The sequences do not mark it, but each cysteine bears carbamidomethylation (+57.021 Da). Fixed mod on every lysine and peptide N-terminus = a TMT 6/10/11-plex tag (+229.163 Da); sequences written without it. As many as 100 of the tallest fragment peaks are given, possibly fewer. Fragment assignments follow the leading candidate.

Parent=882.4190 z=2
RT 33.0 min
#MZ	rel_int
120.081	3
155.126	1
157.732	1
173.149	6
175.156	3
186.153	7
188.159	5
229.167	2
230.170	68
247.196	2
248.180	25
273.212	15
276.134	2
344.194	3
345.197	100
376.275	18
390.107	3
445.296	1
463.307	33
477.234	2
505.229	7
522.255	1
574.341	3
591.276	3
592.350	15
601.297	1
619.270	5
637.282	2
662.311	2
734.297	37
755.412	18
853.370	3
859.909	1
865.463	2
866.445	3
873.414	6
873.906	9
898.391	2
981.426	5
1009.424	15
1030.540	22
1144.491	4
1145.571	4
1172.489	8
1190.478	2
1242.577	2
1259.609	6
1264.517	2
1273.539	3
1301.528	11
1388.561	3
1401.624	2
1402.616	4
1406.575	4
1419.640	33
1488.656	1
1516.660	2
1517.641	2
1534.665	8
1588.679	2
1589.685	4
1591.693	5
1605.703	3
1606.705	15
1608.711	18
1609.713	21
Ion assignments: 376.275 is y1; 463.307 is y2; 592.350 is y3; 755.412 is y4; 1030.540 is y6; 1145.571 is y7; 1259.609 is y8; 1419.640 is y9; 345.197 is b1; 505.229 is b2; 619.270 is b3; 734.297 is b4; 1009.424 is b6; 1172.489 is b7; 1301.528 is b8; 1388.561 is b9; 445.296 is y2-H2O; 574.341 is y3-H2O; 865.463 is y5-H2O; 866.445 is y5-NH3; 1242.577 is y8-NH3; 1401.624 is y9-H2O; 1402.616 is y9-NH3; 477.234 is a2; 591.276 is a3; 981.426 is a6; 1144.491 is a7; 1273.539 is a8; 873.414 is prec-H2O(2+); 873.906 is prec-NH3(2+); 276.134 is internal-FQ; 390.107 is internal-CND; 120.081 is immonium F; 230.170 is cleaved tag
Proposed peptides: {"N[+0.9840]CNDFQYESK": 0.99}
Precursor mass error: -0.2 ppm
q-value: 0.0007
Source protein: 14-3-3 protein eta (Ywhah, P68511)
Location: 111-120
Species: Rattus norvegicus
Residues whose order the peaks leave open: F5-Q6

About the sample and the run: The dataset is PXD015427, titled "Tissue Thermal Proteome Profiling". The sample originates from Rattus norvegicus. Proteolysis was carried out with trypsin. The measurements used Q Exactive as the mass spectrometer and HCD for fragmentation.